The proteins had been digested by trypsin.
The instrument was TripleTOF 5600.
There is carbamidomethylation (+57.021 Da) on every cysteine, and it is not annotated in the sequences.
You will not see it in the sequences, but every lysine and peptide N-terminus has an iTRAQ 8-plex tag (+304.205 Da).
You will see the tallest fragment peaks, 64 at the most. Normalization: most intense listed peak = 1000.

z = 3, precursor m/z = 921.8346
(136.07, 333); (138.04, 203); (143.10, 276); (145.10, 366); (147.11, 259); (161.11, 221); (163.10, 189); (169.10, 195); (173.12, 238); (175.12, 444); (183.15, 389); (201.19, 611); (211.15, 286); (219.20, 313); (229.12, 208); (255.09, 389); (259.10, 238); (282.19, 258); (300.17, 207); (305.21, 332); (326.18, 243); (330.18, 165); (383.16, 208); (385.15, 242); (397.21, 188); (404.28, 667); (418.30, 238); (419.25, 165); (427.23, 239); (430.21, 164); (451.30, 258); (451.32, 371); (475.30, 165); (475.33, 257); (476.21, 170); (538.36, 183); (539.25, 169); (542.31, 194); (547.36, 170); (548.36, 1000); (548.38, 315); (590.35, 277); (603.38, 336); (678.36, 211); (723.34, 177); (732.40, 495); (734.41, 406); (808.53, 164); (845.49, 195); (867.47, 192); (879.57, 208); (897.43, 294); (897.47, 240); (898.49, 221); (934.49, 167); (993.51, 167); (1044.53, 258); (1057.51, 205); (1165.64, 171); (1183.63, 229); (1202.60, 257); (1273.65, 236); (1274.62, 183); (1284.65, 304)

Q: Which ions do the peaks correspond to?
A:
- y1 +K, 451.32
- y2 +P, 548.36
- y4 +FL, 808.53
- y5 +A, 879.57
- b1 +V, 404.28
- b3 +AN(deam), 590.35
- b5 +GS, 734.41
- b6 +Y, 897.47
- b7 +F, 1044.53
- b9 +SA, 1202.60
- b10 +A, 1273.65
- int(ADPL), 397.21
- imm(Y), 136.07

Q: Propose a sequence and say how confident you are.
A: VAN(deam)GSYFSAASQADPLAFLPK
Match confidence: firm, 98%

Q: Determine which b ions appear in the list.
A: b1, b3, b5, b6, b7, b9 and b10.

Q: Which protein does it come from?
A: Glycosyltransferase (Ahy_B06g081433, A0A444YKZ4), residues 325 to 345.

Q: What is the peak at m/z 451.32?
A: That peak, m/z 451.32, is y1: the last residue (K), charge 1+.

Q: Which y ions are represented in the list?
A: y1, y2, y4 and y5.